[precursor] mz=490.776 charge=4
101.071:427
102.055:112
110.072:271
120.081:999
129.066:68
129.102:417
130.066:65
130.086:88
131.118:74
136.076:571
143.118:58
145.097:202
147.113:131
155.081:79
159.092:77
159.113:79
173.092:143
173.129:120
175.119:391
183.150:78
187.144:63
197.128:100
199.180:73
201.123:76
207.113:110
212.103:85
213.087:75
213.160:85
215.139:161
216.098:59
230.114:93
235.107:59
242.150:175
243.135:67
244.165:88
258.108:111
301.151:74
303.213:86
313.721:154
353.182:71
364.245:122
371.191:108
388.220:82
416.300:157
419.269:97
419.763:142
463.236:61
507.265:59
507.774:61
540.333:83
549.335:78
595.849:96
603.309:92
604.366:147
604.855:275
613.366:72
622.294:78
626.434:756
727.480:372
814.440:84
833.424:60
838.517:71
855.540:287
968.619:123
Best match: TAQSFSLQEIQTPIIKR
Est. probability: 0.99
Modified residues: none; Backbone bonds with an ion: 11 of 16; Taxon: Mus musculus; Order taken from the database: T1-A2, S4-L7, P13-I14
Peaks accounted for:
imm. Q 101.071
imm. E 102.055
imm. F 120.081
a2 145.097
b2-H2O 155.081
b2 173.092
internal SL-CO 173.129
y1 175.119
internal SL 201.123
internal SF-CO 207.113
internal QT-H2O 212.103
internal EI-CO 215.139
internal QS 216.098
internal QT 230.114
internal SF 235.107
internal LQ 242.150
internal EI 243.135
internal QE 258.108
b3 301.151
y2 303.213
y5 2+ 313.721
internal LQE-H2O 353.182
y6 2+ 364.245
internal LQE 371.191
y3 416.300
y7-H2O 2+ 419.269
y7-NH3 2+ 419.763
y9-H2O 2+ 540.333
y9 2+ 549.335
y10-H2O 2+ 604.366
y10-NH3 2+ 604.855
y10 2+ 613.366
y5 626.434
y6 727.480
y7-NH3 838.517
y7 855.540
y8 968.619

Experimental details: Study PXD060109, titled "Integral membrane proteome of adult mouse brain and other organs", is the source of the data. Sample: Mus musculus. Recorded for this sample: genotype: wild type; material: intestine; extract: integral membrane fraction (carbonate-extracted); time: adult. The protein sample was treated with trypsin for digestion.